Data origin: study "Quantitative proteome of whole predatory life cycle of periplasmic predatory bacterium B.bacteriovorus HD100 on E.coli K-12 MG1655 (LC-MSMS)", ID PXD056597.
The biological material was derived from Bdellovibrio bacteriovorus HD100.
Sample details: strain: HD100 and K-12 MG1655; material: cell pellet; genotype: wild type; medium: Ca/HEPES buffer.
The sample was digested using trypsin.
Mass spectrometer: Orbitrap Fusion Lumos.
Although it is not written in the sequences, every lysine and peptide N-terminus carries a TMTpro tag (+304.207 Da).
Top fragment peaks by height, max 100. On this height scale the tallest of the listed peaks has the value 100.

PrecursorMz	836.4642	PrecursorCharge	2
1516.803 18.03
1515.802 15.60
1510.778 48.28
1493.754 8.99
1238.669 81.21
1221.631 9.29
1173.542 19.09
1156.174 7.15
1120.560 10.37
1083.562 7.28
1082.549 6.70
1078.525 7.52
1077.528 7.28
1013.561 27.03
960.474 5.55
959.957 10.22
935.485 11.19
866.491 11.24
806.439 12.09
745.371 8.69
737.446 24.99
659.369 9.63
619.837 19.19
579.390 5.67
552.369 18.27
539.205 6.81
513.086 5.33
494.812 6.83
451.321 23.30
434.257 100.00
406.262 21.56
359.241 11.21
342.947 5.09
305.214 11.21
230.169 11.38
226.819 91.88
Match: EPQFEGQTK, probability 0.99
Modified residues: only the fixed ones
Formula: C62[13C]14H120N14[15N]4O23
Monoisotopic mass: 1670.9125 Da
Explained intensity: 54%
Bond coverage: 6 of 8
Neutral mass: 1670.914 Da
Peak annotations: 305.214 intact tag, 406.262 a1+, 434.257 b1+, 451.321 y1+, 552.369 y2+, 619.837 y8++, 659.369 b3+, 737.446 y4+, 806.439 b4+, 866.491 y5+, 935.485 b5+, 1013.561 y6+, 1120.560 b7+, 1238.669 y8+